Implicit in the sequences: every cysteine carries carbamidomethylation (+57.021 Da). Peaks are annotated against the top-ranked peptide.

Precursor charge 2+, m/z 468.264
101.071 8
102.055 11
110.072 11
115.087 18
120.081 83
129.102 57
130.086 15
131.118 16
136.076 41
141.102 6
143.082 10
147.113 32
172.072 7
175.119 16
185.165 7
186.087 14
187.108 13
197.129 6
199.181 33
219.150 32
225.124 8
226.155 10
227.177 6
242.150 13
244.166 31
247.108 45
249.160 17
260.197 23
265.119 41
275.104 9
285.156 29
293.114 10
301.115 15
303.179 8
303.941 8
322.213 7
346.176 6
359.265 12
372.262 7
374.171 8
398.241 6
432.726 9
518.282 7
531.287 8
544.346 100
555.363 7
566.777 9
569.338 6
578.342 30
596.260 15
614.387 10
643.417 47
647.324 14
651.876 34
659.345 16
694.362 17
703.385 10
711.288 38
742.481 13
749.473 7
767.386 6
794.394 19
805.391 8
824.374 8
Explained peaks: 101.071 (imm. Q); 102.055 (a1); 129.102 (y1-H2O); 130.086 (y1-NH3); 136.076 (imm. Y); 147.113 (y1); 244.166 (y4^2); 260.197 (y2); 265.119 (a2); 275.104 (b2-H2O); 285.156 (internal-VGQ); 293.114 (b2); 322.213 (y6^2); 359.265 (y3); 374.171 (b3-H2O); 398.241 (internal-GQVL); 544.346 (y5); 643.417 (y6)
Peptide: EYVGQVLK
Posterior probability: 0.99
Backbone bonds with an ion: 6 of 7; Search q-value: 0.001; Taxon: Mus musculus; Precursor neutral mass: 934.513 Da; Order taken from the database: E1-Y2

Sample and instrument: Material from Mus musculus was analysed. The sample: genotype: wild type; health: healthy. The sample was digested using trypsin. For these measurements the instrument was Q Exactive HF-X and fragmentation was done by HCD.